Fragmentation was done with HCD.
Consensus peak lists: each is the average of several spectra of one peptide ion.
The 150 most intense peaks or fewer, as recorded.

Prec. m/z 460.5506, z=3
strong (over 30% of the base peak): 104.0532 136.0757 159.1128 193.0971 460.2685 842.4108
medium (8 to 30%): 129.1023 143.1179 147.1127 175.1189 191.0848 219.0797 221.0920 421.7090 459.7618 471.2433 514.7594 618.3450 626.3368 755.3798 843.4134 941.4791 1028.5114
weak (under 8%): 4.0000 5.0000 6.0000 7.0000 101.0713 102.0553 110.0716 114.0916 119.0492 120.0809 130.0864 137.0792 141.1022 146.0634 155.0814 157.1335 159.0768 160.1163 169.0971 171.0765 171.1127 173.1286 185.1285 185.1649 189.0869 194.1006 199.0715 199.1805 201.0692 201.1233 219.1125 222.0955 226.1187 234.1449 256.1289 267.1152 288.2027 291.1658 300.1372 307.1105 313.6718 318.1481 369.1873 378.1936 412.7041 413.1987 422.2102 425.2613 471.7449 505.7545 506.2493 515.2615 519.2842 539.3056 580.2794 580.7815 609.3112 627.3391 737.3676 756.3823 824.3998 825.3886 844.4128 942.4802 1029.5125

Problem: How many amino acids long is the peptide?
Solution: Length: 12 residues.

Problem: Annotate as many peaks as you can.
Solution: 175.1189 = y1 +R; 288.2027 = y2 +L; 425.2613 = y3 +H; 539.3056 = y4 +N; 626.3368 = y5 +S; 313.6718 = y5++; 755.3798 = y6 +E; 378.1936 = y6++; 842.4108 = y7 +S; 421.7090 = y7++; 941.4791 = y8 +V; 471.2433 = y8++; 1028.5114 = y9 +S; 514.7594 = y9++; 580.2794 = y10++ +M; 221.0920 = b2 +GY; 609.3112 = y5-NH3; 737.3676 = y6-H2O; 369.1873 = y6-H2O++; 824.3998 = y7-H2O; 825.3886 = y7-NH3; 412.7041 = y7-H2O++; 413.1987 = y7-NH3++; 505.7545 = y9-H2O++; 506.2493 = y9-NH3++; 193.0971 = a2; 191.0848 = MS-CO internal; 201.0692 = MS-H2O internal; 219.0797 = MS internal; 300.1372 = MSV-H2O internal; 318.1481 = MSV internal; 102.0553 = imm E; 104.0532 = imm M; 110.0716 = imm H; 136.0757 = imm Y; 137.0792 = imm Y M+1; 194.1006 = a2 M+1; 222.0955 = b2 M+1; 422.2102 = y7++ M+1; 471.7449 = y8++ M+1; 515.2615 = y9++ M+1; 580.7815 = y10++ M+1; 627.3391 = y5 M+1; 756.3823 = y6 M+1; 843.4134 = y7 M+1; 844.4128 = y7 M+2; 942.4802 = y8 M+1; 1029.5125 = y9 M+1

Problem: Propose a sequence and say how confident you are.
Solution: GYMSVSESNHLR
Assignment confidence: 99%